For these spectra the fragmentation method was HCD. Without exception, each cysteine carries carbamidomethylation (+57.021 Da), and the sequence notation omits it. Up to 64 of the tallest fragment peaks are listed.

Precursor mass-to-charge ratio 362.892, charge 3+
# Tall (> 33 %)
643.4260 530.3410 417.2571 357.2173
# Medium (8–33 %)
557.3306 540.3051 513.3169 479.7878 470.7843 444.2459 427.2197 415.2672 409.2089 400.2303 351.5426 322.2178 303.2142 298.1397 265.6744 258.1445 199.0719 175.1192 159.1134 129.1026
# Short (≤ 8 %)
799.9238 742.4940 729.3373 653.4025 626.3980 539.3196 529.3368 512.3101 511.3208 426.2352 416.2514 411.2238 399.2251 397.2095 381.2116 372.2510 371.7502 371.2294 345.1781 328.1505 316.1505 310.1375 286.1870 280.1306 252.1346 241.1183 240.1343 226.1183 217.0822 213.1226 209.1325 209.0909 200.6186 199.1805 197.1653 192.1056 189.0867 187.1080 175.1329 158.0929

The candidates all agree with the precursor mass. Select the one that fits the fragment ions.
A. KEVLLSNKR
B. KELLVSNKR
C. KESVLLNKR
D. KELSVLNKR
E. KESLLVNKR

Option: C; peptide: KESVLLNKR. For the b and y ions, the match counts are 8 for A, 8 for B, 16 for C, 11 for D and 10 for E.

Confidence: 99%
Peak annotations: y1 at 175.1192 | y2 at 303.2142 | y3 at 417.2571 | y3 2+ at 209.1325 | y4 at 530.3410 | y4 2+ at 265.6744 | y5 at 643.4260 | y5 2+ at 322.2178 | y6 at 742.4940 | y6 2+ at 371.7502 | y7 2+ at 415.2672 | y8 2+ at 479.7878 | b2 at 258.1445 | b3 at 345.1781 | b4 at 444.2459 | b5 at 557.3306 | y1-NH3 at 158.0929 | y2-NH3 at 286.1870 | y3-NH3 at 400.2303 | y3-NH3 2+ at 200.6186 | y4-NH3 at 513.3169 | y5-NH3 at 626.3980 | y8-H2O 2+ at 470.7843 | b2-H2O at 240.1343 | b2-NH3 at 241.1183 | b3-NH3 at 328.1505 | b4-H2O at 426.2352 | b4-NH3 at 427.2197 | b5-H2O at 539.3196 | b5-NH3 at 540.3051 | a4 at 416.2514 | a5 at 529.3368 | p-NH3 3+ at 357.2173 | int. SV-CO at 159.1134 | int. SV at 187.1080 | int. ES-CO at 189.0867 | int. ES-H2O at 199.0719 | int. ES at 217.0822 | int. ESV-H2O at 298.1397 | int. ESV at 316.1505